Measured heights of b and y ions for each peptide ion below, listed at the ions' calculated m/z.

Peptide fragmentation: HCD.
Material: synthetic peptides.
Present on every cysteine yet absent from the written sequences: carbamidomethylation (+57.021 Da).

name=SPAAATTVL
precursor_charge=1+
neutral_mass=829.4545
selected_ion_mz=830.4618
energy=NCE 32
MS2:
185.092|21 b2
231.170|7 y2
256.129|70 b3
327.166|100 b4
332.218|2 y3
398.203|98 b5
433.266|2 y4
499.251|28 b6
600.299|12 b7
699.367|8 b8

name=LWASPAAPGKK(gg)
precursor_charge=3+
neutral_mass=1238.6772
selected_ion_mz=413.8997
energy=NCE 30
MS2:
131.081|2 y1++
261.156|10 y1
272.166|47 y4++
300.171|21 b2
307.685|3 y5++
371.208|9 b3
389.251|14 y2
391.730|22 y7++
446.272|17 y3
458.240|17 b4
543.325|100 y4
555.293|8 b5
614.362|19 y5
626.330|16 b6
685.399|11 y6
782.452|9 y7
869.484|2 y8

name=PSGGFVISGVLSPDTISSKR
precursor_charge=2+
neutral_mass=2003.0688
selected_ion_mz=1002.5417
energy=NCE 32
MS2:
175.119|18 y1
185.092|8 b2
242.114|8 b3
299.135|22 b4
390.246|3 y3
446.203|69 b5
477.278|11 y4
545.272|93 b6
590.362|3 y5
630.351|19 y12++
658.356|40 b7
691.410|38 y6
745.388|15 b8
802.409|13 b9
806.437|3 y7
901.478|19 b10
903.489|61 y8
910.499|4 y18++
954.015|4 y19++
990.521|71 y9
1014.562|12 b11
1101.594|8 b12
1103.605|66 y10
1202.674|15 y11
1259.695|62 y12
1346.727|100 y13
1459.812|61 y14
1558.880|16 y15

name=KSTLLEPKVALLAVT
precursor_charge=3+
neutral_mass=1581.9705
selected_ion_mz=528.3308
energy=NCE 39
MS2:
120.066|100 y1
216.134|9 b2
219.134|24 y2
317.182|4 b3
430.266|15 b4
498.808|5 b9++
520.821|7 y10++
534.327|12 b10++
543.350|31 b5
577.363|12 y11++
590.869|8 b11++
633.905|6 y12++
647.411|4 b12++
672.393|63 b6
769.445|6 b7
897.540|12 b8
996.609|8 b9
1067.646|13 b10
1180.730|5 b11

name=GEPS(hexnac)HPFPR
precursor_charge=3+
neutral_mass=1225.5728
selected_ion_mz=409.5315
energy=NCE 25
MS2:
175.119|1 y1
187.071|23 b2
258.650|3 y4++
272.172|7 y2
327.180|38 y5++
516.293|100 y4
520.762|2 y7++
653.352|14 y5

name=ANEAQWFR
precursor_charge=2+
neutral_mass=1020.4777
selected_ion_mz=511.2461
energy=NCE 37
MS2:
175.119|63 y1
186.087|82 b2
315.130|27 b3
322.187|51 y2
508.267|82 y3
636.325|86 y4
707.362|100 y5
836.405|67 y6
950.448|6 y7

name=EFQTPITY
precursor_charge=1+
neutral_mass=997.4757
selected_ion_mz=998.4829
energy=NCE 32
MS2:
182.081|9 y1
277.118|11 b2
283.129|89 y2
396.213|4 y3
405.177|37 b3
493.266|100 y4
506.225|22 b4
594.313|22 y5
603.277|7 b5
716.361|3 b6

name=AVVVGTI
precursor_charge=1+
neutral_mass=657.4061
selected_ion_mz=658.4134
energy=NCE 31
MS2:
132.102|3 y1
171.113|41 b2
233.150|11 y2
270.181|100 b3
290.171|7 y3
369.250|9 b4
389.239|7 y4
426.271|5 b5
488.308|3 y5
527.319|4 b6

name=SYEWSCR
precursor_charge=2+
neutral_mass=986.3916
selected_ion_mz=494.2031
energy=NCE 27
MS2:
175.119|5 y1
251.103|35 b2
335.150|7 y2
380.145|9 b3
422.182|34 y3
450.687|2 y6++
566.225|1 b4
608.261|70 y4
737.304|100 y5
900.367|2 y6

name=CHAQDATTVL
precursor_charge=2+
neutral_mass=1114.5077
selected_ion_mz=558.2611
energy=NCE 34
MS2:
132.102|43 y1
231.170|48 y2
298.097|60 b2
306.613|23 b5++
342.132|31 b6++
369.134|37 b3
392.656|6 b7++
497.193|31 b4
612.219|100 b5
683.257|98 b6
784.304|35 b7
885.352|46 b8
984.420|6 b9

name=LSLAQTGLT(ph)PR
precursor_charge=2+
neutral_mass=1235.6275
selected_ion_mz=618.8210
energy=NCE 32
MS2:
175.119|13 y1
201.123|40 b2
272.172|100 y2
314.207|9 b3
385.245|12 b4
453.186|6 y3
623.291|26 y5
724.339|47 y6
852.398|7 y7
923.435|38 y8
1036.519|8 y9
1123.551|6 y10

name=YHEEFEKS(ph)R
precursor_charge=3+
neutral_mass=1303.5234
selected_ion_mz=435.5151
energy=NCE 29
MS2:
175.119|66 y1
301.130|100 b2
342.117|8 y2
430.172|24 b3
559.215|38 b4
706.283|25 b5

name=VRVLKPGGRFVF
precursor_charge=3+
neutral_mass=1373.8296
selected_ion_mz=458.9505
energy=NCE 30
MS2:
166.086|27 y1
256.177|8 b2
265.155|2 y2
298.716|2 b5++
347.242|15 b6++
355.245|10 b3
375.753|2 b7++
390.214|100 y7++
404.264|6 b8++
454.261|2 y8++
468.329|45 b4
482.314|2 b9++
555.848|3 b10++
560.337|1 y10++
596.424|68 b5
605.383|8 b11++
625.346|6 y5
682.367|45 y6
779.420|60 y7